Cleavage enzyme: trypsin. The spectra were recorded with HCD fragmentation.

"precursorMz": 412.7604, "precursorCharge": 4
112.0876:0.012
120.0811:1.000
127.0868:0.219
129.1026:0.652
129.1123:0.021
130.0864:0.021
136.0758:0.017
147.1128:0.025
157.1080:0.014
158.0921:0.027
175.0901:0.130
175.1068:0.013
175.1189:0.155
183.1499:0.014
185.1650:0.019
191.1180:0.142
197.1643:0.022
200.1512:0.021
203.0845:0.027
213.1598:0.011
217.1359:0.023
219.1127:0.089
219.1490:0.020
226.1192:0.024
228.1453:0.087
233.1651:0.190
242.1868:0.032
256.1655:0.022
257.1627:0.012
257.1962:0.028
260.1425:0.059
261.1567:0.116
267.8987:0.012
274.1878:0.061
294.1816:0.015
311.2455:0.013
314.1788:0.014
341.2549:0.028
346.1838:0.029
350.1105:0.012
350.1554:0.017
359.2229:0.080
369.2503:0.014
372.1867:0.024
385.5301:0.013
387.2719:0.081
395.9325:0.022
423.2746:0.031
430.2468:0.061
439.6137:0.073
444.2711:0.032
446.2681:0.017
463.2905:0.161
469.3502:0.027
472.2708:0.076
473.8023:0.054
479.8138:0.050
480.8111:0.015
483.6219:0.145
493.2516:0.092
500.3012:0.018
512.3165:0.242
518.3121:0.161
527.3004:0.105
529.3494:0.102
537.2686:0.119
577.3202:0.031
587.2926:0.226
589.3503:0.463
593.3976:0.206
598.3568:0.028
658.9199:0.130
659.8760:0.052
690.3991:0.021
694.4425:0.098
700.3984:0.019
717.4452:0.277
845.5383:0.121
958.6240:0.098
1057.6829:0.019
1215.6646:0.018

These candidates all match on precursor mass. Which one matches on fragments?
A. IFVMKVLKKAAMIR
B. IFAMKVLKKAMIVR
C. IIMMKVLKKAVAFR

IFAMKVLKKAMIVR (B).

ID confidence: almost certain, 99%
Annotated peaks:
120.0811  F immonium
589.3503  y5
717.4452  y6
512.3165  y13 3+
593.3976  y10 2+
233.1651  a2
518.3121  y4
463.2905  y12 3+
175.1189  y1
191.1180  int. FA-CO
175.0901  int. AM-CO
658.9199  y11 2+
845.5383  y7
261.1567  b2
529.3494  y9 2+
694.4425  y12 2+
958.6240  y8
219.1127  int. FA
387.2719  y3
359.2229  y6 2+
439.6137  y11 3+
274.1878  y2
430.2468  int. AMKV
260.1425  int. MK
479.8138  y8 2+
242.1868  int. LK
423.2746  y7 2+
257.1962  int. KK
341.2549  int. KVL
469.3502  int. KVLK
203.0845  int. AM
158.0921  y1-NH3
395.9325  y10 3+
129.1123  R immonium
690.3991  b6
1057.6829  y9
185.1650  int. VL-CO
500.3012  y4-H2O
350.1554  int. FAM
157.1080  y1-H2O
112.0876  R-NH3 immonium
257.1627  y2-NH3
213.1598  int. VL